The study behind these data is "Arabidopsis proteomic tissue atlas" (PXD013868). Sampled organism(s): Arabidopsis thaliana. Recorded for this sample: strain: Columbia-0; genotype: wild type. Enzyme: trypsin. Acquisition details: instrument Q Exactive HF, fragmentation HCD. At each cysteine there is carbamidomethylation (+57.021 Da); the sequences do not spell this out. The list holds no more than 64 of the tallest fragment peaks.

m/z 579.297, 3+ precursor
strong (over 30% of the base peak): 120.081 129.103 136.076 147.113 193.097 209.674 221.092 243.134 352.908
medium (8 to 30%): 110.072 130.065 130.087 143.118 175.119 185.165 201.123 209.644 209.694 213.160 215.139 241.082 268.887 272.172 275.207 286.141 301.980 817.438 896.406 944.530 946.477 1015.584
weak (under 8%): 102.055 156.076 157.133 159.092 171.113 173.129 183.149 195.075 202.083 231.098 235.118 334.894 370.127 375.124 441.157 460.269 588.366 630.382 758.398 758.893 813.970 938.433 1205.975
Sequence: GYLEEEADLQEAIKK
Match probability: 90%
Not ruled out: none
Intensity explained: 36% | Backbone bonds with an ion: 6 of 14 | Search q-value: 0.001 | Precursor neutral mass: 1734.869 Da
Explained peaks: imm(E) 102.06 | y1-H2O 129.10 | y1-NH3 130.09 | imm(Y) 136.08 | y1 147.11 | a2 193.10 | b2 221.09 | y2 275.21 | y5 588.37 | y13++ 758.40 | y13++ iso1 758.89 | y8 944.53 | y9 1015.58